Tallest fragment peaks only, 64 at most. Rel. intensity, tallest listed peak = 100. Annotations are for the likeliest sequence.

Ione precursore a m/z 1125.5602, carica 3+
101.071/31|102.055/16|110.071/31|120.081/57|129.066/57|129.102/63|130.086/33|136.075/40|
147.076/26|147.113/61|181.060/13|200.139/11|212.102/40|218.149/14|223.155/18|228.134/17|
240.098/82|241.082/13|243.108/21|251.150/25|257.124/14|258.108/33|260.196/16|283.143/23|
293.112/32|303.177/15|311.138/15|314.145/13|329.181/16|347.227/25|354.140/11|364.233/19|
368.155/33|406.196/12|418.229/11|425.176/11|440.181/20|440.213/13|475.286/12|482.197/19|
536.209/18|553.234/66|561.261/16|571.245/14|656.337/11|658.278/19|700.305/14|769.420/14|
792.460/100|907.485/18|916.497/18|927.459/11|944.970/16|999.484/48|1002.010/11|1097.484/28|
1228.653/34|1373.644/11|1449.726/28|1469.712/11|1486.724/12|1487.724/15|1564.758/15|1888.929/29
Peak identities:
y1 +K 147.113
y2 +L 260.196
y3 +S 347.227
y4 +Q 475.286
y7 +GFI 792.460
y8 +N[Deamidated] 907.485
y12 1449.726
y13 +N[Deamidated] 1564.758
y16 +PNL 1888.929
y16^2 944.970
b2 +EQ 258.108
b5 +QNA 571.245
b11 1373.644
b12 +L 1486.724
y1-H2O 129.102
y1-NH3 130.086
b2-H2O 240.098
b2-NH3 241.082
b3-H2O 368.155
b4-H2O 482.197
b5-H2O 553.234
b6-H2O 700.305
b12-NH3 1469.712
a1 102.055
int NL-CO 200.139
int PN 212.102
int LH-CO 223.155
int NL 228.134
int QN 243.108
int LH 251.150
int QQ 257.124
int FY-CO 283.143
int YE 293.112
int FY 311.138
int QNA 314.145
int IQS 329.181
int ILH 364.233
int YEI 406.196
int FYE 440.181
int PNLN[Deamidated] 440.213
immonium Q 101.071
immonium H 110.071
immonium F 120.081
immonium Y 136.075
b12 isotope 1487.724
Matches:
1. EQQNAFYEILHLPNLN[Deamidated]EEQRN[Deamidated]GFIQSLK (0.85)
Mods: deamidation on N16 and deamidation on N21; Molecular formula: C150H228N40O49; Calculated mass: 3373.6579 Da; Error: +0.3 ppm; Protein: Immunoglobulin G-binding protein A (spa, P38507); Measured neutral mass: 3373.659 Da; Order not fixed by the main ion series: E1-Q2, Q3-A5, F6-H11, P13-L15, E17-R20, G22-I24

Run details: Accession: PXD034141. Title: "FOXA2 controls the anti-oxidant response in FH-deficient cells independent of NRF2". The sample material stems from Mus musculus. Cells dual crosslinked (DSG, formaldehyde), anti-FOXA2 or IgG immunoprecipitation, on-bead trypsin digestion, C18 cleanup; Dionex UltiMate 3000 UHPLC with Q Exactive HF, DDA top 10, HCD 28%, MS1 400-1600 m/z. Sample conditions: strain: Fh1fl/fl cell line; material: cells; genotype: wild type (Fh1 floxed); treatment: normal IgG pull-down; time: 48 hours culture; extract: RIME immunoprecipitation, on-bead tryptic digest. Digested with trypsin. Acquisition details: instrument Q Exactive HF, fragmentation HCD.